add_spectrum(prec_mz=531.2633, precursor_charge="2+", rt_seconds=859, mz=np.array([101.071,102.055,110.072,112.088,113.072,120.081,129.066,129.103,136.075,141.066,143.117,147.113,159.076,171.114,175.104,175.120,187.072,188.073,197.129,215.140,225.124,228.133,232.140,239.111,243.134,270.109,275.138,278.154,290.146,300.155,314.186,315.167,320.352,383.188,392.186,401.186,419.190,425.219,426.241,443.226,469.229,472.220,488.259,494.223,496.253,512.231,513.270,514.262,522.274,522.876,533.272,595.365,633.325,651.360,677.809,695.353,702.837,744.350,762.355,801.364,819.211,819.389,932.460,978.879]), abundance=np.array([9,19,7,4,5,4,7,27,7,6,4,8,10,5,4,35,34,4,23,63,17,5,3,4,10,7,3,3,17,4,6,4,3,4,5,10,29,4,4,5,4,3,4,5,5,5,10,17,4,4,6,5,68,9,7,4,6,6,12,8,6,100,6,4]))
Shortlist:
1) ELGETLEDR (99%)
Modifications: none
Elemental formula: C43H72N12O19
Theoretical neutral mass: 1060.5037 Da
Precursor error: +7.9 ppm
Bond coverage: 7 of 8
Taxon: Acididesulfobacillus acetoxydans
Precursor neutral mass: 1060.512 Da
Order taken from the database: T5-L6
Assignments:
y1: 175.120
y2: 290.146
y3: 419.190
y5: 633.325
y6: 762.355
y7: 819.389
y8: 932.460
b2: 243.134
b3: 300.155
y3-H2O: 401.186
y4-H2O: 514.262
y6-H2O: 744.350
y7-H2O: 801.364
b2-H2O: 225.124
b5-H2O: 512.231
a1: 102.055
a2: 215.140
internal LG-CO: 143.117
internal GE-CO: 159.076
internal LG: 171.114
internal GE: 187.072
Imm-R-NH3: 112.088
internal GE isotope: 188.073

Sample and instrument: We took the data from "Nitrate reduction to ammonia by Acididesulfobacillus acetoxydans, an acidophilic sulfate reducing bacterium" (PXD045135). This one is from Acididesulfobacillus acetoxydans. Conditions of this sample: strain: DSM 29876; material: cells; medium: anoxic basal medium with glycerol and yeast extract; time: mid-exponential phase; treatment: nitrate as electron acceptor (20 mM nitrate). The proteins were cleaved with trypsin. MS/MS on Orbitrap Exploris 480, fragmentation by HCD.